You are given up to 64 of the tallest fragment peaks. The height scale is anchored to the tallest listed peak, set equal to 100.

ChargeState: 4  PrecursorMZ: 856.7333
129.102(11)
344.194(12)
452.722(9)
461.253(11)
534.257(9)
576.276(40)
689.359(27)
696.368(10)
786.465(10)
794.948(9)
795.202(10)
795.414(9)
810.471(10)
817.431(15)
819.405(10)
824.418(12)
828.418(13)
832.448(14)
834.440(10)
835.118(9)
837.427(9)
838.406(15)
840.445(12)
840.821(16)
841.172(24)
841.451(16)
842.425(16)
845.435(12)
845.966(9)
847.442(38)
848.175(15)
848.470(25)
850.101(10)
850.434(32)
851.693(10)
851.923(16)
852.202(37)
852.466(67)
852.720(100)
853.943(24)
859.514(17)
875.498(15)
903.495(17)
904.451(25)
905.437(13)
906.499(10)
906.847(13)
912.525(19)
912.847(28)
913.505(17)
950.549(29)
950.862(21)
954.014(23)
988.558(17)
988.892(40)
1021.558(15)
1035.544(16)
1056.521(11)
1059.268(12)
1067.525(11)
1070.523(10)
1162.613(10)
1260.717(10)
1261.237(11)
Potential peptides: {"FTIVNLLKPKSLYTVGMKPLLYSQLDANTR": 0.99}
Modifications: none | Formula: C158H259N39O43S | Monoisotopic mass: 3422.9000 Da | Precursor mass error: +1.2 ppm | Matched intensity: 55% | Residues the ladder does not order: F1-T2, V4-N5, L7-K8, P9-L12, G16-L21, A27-R30
What each peak is: 344.194 (b3-H2O) | 452.722 (y8²⁺) | 461.253 (y4) | 534.257 (y9²⁺) | 576.276 (y5) | 689.359 (y6) | 786.465 (b21³⁺) | 817.431 (y7) | 832.448 (y22³⁺) | 840.821 (b22³⁺) | 845.435 (y15-NH3²⁺) | 852.466 (p-NH3⁴⁺) | 852.720 (p-NH3⁴⁺ isotope) | 853.943 (y15²⁺) | 859.514 (b15²⁺) | 903.495 (y16²⁺) | 904.451 (y8) | 912.525 (b24³⁺) | 912.847 (y24³⁺) | 950.549 (y25³⁺) | 954.014 (y17²⁺) | 988.558 (b26³⁺) | 988.892 (b26³⁺ isotope) | 1021.558 (y27³⁺) | 1035.544 (y18²⁺) | 1059.268 (y28³⁺) | 1067.525 (y9) | 1260.717 (b22²⁺)

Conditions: The sample: run type: standard. Ions fragmented via HCD. Origin: chemical peptide synthesis.